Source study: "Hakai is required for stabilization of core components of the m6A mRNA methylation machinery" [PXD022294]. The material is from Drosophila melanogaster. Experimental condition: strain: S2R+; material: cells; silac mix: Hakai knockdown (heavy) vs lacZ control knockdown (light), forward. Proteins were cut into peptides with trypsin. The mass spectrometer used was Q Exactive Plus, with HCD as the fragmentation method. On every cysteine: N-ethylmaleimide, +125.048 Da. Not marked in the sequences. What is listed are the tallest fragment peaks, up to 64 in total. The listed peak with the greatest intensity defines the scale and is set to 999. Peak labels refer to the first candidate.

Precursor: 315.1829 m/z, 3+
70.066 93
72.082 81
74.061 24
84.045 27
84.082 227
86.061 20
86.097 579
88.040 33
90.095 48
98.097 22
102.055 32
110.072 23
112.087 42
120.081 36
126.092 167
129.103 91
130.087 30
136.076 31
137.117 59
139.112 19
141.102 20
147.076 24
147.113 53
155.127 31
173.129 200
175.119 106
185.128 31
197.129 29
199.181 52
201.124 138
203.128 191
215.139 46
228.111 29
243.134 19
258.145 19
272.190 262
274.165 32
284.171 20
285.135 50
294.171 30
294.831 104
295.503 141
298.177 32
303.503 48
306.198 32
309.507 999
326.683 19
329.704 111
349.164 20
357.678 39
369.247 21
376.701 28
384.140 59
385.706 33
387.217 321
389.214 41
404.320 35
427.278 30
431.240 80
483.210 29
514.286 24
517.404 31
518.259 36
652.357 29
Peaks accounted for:
- 175.119: y1 +R
- 272.190: y4++ +VLR
- 329.704: y5++ +D
- 387.217: y6++ +D
- 86.061: b1++ +(+42.01)-K
- 427.278: y3-NH3
- 384.140: b3-NH3
- 483.210: b4-NH3
- 376.701: b6-NH3++
- 258.145: a2
- 309.507: p-NH3+++
- 72.082: immonium V
- 84.082: immonium K-NH3
- 86.097: immonium L/I
- 88.040: immonium D
- 112.087: immonium R-NH3
First choice: (+42.01)-KDDVLRR (0.80) or K(+42.01)DDVLRR (0.05)
Same sequence; the site is what is uncertain.
Protein match: Heat shock protein 60A (Hsp60A, O02649)
Residues: 360-366
Taxon: Drosophila melanogaster